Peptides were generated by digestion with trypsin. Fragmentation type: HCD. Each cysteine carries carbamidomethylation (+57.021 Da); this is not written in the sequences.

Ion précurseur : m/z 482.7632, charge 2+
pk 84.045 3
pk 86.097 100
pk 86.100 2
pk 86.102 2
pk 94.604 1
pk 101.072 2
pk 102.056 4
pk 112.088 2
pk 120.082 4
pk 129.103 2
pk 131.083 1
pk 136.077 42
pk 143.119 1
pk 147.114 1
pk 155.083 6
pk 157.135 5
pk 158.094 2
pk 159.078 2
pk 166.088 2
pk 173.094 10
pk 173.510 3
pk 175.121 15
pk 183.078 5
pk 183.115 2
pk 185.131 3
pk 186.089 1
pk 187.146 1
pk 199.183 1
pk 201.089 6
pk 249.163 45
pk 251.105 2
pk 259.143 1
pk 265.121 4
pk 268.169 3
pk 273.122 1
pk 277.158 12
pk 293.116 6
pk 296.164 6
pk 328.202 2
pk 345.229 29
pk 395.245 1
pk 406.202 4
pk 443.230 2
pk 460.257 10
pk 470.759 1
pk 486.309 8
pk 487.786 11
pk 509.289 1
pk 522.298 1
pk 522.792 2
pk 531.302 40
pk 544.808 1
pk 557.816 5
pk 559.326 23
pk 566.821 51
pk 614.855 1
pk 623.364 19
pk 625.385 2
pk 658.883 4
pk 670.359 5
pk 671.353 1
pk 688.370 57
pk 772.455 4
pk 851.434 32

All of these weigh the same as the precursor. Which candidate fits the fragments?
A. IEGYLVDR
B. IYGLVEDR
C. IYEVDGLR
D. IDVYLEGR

C, namely IYEVDGLR.

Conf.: very high
Matched peaks:
- y1, 175.121
- y3, 345.229
- y4, 460.257
- y5, 559.326
- y6, 688.370
- y7, 851.434
- b2, 277.158
- b3, 406.202
- y1-NH3, 158.094
- y3-NH3, 328.202
- y4-NH3, 443.230
- y6-H2O, 670.359
- a2, 249.163
- YE-CO internal, 265.121
- YE internal, 293.116
- immonium E-H2O, 84.045
- immonium L/I, 86.097
- immonium E, 102.056
- immonium R-NH3, 112.088
- immonium Y, 136.077